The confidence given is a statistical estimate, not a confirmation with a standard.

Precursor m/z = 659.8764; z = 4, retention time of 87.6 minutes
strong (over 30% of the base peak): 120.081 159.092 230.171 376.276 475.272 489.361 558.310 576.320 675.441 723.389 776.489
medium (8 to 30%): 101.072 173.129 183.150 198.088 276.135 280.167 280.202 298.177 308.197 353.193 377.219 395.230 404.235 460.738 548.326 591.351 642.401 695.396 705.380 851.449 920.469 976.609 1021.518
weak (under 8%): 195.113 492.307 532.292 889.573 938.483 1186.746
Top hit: (+229.16)-SSATFQSTVAGSPPISITWLK(+229.16)
Confidence in the match: confident, 99%
Molecular formula: C115[13C]8H196N26[15N]2O35
Explained intensity: 88%
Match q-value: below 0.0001
Species: Mus musculus
Measured neutral mass: 2635.476 Da
Order not shown by the fragments: S1-S2, T8-S12, P14-I15
Matched peaks: 101.07 -> Imm-Q, 120.08 -> Imm-F, 159.09 -> Imm-W, 195.11 -> int. PP, 230.17 -> whole tag, 276.14 -> int. FQ, 280.17 -> int. PIS-H2O, 298.18 -> int. PIS, 308.20 -> int. PPI, 376.28 -> y1+, 395.23 -> int. SPPI, 404.24 -> b2+, 475.27 -> b3+, 489.36 -> y2+, 548.33 -> a4+, 558.31 -> b4-H2O+, 576.32 -> b4+, 642.40 -> y9++, 675.44 -> y3+, 695.40 -> a5+, 705.38 -> b5-H2O+, 723.39 -> b5+, 776.49 -> y4+, 851.45 -> b6+, 889.57 -> y5+, 920.47 -> b7-H2O+, 938.48 -> b7+, 976.61 -> y6+, 1021.52 -> b8-H2O+, 1186.75 -> y8+

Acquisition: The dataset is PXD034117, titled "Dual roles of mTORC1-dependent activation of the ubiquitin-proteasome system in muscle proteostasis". The sample was obtained from Mus musculus. Sample conditions: material: skeletal muscle. The proteins had been digested by trypsin. Note that the instrument was Q Exactive HF.